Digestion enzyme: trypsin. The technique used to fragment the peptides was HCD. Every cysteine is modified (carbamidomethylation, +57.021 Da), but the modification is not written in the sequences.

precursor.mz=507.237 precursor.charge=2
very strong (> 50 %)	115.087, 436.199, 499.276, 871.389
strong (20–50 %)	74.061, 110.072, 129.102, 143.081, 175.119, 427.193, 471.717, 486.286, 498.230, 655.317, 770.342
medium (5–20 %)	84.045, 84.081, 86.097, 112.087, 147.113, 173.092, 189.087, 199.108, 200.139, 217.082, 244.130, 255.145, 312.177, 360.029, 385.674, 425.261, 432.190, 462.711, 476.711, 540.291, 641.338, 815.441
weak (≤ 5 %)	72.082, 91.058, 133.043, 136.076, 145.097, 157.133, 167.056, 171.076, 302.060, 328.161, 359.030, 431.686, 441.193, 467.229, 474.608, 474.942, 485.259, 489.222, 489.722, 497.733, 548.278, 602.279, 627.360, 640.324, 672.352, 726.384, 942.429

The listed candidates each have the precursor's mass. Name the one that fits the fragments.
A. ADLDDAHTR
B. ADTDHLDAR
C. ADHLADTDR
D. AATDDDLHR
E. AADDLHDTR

Chosen: D (AATDDDLHR). Match counts for b and y ions: 3 for A, 3 for B, 3 for C, 14 for D and 7 for E.

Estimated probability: 0.99
Assignments:
| m/z | ion |
|---|---|
| 436.199 | y7++ |
| 871.389 | y7 |
| 115.087 | a2 |
| 143.081 | b2 |
| 770.342 | y6 |
| 655.317 | y5 |
| 498.230 | parent-H2O++ |
| 175.119 | y1 |
| 427.193 | y7-H2O++ |
| 74.061 | immonium T |
| 110.072 | immonium H |
| 471.717 | y8++ |
| 462.711 | y8-H2O++ |
| 540.291 | y4 |
| 425.261 | y3 |
| 86.097 | immonium L/I |
| 312.177 | y2 |
| 173.092 | int. AT |
| 217.082 | int. TD |
| 385.674 | y6++ |
| 244.130 | b3 |
| 189.087 | int. TD-CO |
| 112.087 | immonium R-NH3 |
| 145.097 | int. AT-CO |
| 328.161 | y5++ |
| 942.429 | y8 |